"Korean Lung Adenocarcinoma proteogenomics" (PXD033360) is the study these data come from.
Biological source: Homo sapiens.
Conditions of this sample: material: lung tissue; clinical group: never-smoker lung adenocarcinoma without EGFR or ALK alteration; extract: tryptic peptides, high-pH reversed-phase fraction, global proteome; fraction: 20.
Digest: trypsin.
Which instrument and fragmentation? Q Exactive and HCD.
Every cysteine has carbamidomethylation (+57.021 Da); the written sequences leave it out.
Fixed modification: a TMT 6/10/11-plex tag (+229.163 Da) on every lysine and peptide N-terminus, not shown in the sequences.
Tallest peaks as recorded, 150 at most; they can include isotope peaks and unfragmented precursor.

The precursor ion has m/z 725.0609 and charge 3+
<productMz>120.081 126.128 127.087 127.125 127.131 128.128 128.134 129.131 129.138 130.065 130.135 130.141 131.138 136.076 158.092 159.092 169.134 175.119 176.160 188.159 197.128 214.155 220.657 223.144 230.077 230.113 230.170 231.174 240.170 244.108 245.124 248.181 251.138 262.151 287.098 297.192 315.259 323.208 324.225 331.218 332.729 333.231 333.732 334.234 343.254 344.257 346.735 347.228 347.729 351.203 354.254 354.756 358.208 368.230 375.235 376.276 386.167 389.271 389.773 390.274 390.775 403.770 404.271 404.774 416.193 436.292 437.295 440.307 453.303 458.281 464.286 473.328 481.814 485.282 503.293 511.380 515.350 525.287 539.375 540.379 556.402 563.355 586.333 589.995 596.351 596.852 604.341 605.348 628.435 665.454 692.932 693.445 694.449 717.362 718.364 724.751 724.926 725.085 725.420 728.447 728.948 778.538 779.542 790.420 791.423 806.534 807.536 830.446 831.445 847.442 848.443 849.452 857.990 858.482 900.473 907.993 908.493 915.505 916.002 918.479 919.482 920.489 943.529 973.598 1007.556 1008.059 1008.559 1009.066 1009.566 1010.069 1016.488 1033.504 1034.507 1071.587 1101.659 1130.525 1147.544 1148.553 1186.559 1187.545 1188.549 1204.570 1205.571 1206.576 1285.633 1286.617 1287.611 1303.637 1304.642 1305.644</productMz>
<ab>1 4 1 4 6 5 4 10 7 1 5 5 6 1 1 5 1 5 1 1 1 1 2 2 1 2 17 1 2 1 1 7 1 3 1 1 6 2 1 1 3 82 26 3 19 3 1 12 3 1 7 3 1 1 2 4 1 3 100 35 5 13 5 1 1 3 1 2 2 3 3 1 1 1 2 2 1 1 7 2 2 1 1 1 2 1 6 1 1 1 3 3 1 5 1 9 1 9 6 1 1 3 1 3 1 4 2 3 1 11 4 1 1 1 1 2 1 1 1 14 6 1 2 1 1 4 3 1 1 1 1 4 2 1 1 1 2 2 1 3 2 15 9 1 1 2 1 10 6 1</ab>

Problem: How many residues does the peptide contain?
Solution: Length: 18 residues.

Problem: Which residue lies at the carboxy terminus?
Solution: R, that is, arginine.

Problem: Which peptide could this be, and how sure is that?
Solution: IPVM[Oxidation]ALVGNDAGWTQISR (99%)

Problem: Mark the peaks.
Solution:
- b1+, 343.254
- whole tag, 230.170
- y11+, 1204.570
- y8+, 918.479
- y7+, 847.442
- reporter, 129.131
- y12+, 1303.637
- y11+ 13C, 1205.571
- b3+, 539.375
- reporter, 129.138
- y8+ 13C, 919.482
- y5+, 604.341
- reporter, 127.131
- y12+ 13C, 1304.642
- a1+, 315.259
- reporter, 131.138
- reporter, 130.135
- reporter, 130.141
- y1+, 175.119
- reporter, 128.128
- immonium W, 159.092
- y7+ 13C, 848.443
- reporter, 126.128
- reporter, 127.125
- reporter, 128.134
- y9+, 1033.504
- b6-CH4SO+, 806.534
- y6+, 790.420
- b5-CH4SO+, 693.445
- y2+, 262.151
- y11-NH3+, 1187.545
- b1+ 13C, 344.257
- y9+ 13C, 1034.507
- y4+, 503.293
- y10+, 1147.544
- b2+, 440.307
- a3+, 511.380
- y3+, 375.235
- y12-NH3+, 1286.617
- b6-CH4SO+ 13C, 807.536
- y11-NH3+ 13C, 1188.549
- y10+ 13C, 1148.553
- b3+ 13C, 540.379
- y5+ 13C, 605.348
- y2-NH3+, 245.124
- y11+ 13C2, 1206.576
- whole tag 13C, 231.174
- y1-NH3+, 158.092
- y12+ 13C2, 1305.644
- int GND, 287.098
- y8+ 13C2, 920.489
- y6+ 13C, 791.423
- y7+ 13C2, 849.452
- y12-NH3+ 13C, 1287.611
- b5-CH4SO+ 13C, 694.449
- y10-NH3+, 1130.525
- y12-H2O+, 1285.633
- y11-H2O+, 1186.559
- y4-H2O+, 485.282
- int WTQ, 416.193
- y9-NH3+, 1016.488
- y8-H2O+, 900.473
- y3-NH3+, 358.208
- int VGND, 386.167
- y5-H2O+, 586.333

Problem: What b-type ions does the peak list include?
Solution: b1, b2 and b3.